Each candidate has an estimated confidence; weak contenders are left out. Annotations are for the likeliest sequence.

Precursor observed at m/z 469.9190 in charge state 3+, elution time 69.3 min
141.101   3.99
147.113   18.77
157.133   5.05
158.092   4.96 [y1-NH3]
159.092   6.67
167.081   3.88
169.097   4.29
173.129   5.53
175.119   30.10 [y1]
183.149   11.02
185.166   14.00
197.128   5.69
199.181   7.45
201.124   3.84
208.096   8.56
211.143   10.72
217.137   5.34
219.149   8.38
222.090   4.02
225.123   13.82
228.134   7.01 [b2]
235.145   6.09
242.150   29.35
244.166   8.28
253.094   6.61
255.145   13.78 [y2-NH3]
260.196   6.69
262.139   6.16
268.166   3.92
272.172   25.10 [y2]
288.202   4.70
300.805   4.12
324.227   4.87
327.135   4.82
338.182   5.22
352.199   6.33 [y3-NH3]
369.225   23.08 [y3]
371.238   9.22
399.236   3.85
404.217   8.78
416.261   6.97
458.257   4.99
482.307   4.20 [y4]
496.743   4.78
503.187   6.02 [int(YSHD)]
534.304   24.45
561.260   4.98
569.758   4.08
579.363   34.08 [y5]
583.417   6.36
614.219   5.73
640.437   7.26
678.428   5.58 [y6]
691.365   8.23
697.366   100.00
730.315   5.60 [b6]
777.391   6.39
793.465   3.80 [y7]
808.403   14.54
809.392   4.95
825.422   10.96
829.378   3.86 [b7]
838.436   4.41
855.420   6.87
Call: VQYSHDVPLPPR
Chance of being right: 0.99
Modifications: none
Bond coverage: 8 of 11
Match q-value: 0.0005
Measured neutral mass: 1406.735 Da
Order not shown by the fragments: V1-Q2, Y3-H5

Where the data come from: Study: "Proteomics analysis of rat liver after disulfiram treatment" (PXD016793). The biological source of the sample is Rattus norvegicus. Digestion: trypsin. These are HCD spectra acquired on Q Exactive.